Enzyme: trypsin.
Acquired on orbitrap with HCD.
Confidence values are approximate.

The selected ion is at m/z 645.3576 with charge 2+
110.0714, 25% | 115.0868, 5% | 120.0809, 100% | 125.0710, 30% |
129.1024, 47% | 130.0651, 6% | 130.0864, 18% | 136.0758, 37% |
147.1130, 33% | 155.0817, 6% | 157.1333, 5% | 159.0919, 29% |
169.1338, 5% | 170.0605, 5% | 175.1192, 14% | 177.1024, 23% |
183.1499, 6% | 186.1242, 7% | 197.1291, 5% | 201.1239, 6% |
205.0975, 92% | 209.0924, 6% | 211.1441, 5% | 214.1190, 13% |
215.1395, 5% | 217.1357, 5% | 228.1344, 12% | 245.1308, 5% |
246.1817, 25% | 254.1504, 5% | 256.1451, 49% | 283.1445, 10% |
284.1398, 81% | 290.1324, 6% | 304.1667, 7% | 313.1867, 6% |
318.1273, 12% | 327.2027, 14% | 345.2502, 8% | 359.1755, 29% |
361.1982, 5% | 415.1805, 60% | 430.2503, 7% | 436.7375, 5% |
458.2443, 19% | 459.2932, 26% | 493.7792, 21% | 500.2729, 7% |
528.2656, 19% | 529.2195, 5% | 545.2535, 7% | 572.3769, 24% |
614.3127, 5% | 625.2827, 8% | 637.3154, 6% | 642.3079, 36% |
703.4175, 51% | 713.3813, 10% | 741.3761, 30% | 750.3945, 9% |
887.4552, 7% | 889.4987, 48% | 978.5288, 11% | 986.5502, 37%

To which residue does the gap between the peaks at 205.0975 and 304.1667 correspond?
The spacing of 99.0692 matches valine (V), whose residue mass is 99.0684.

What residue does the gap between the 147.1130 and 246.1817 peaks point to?
The step is 99.0687; valine (V) has residue mass 99.0684 and matches it.

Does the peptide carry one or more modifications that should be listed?
No reportable modification.

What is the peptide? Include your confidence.
FGVPWMINVVK
Confidence: secure
Runners-up: none in contention

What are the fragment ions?
m/z 120.0809: immonium F
m/z 205.0975: b2
m/z 284.1398: int PW
m/z 415.1805: int PWM
m/z 703.4175: y6
m/z 256.1451: int PW-CO
m/z 889.4987: y7
m/z 129.1024: y1-H2O
m/z 986.5502: y8
m/z 642.3079: int PWMIN
m/z 147.1130: y1
m/z 741.3761: int PWMINV
m/z 159.0919: immonium W
m/z 359.1755: int MIN
m/z 459.2932: y4
m/z 246.1817: y2
m/z 572.3769: y5
m/z 177.1024: a2
m/z 493.7792: y8²⁺
m/z 458.2443: int MINV
m/z 528.2656: int PWMI
m/z 130.0864: y1-NH3
m/z 327.2027: int INV
m/z 214.1190: int NV
m/z 228.1344: int IN
m/z 318.1273: int WM
m/z 345.2502: y3
m/z 545.2535: int WMIN
m/z 304.1667: b3
m/z 186.1242: int NV-CO
m/z 290.1324: int WM-CO
m/z 313.1867: int NVV
m/z 436.7375: y7-NH3²⁺
m/z 197.1291: int VP
m/z 169.1338: int VP-CO
m/z 254.1504: int GVP
m/z 245.1308: int MI
m/z 217.1357: int MI-CO

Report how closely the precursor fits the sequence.
With a calculated m/z of 645.3574, the error comes to +0.3 ppm.

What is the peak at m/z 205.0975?
The m/z 205.0975 peak is b2, meaning the first 2 residues (FG), charge 1+.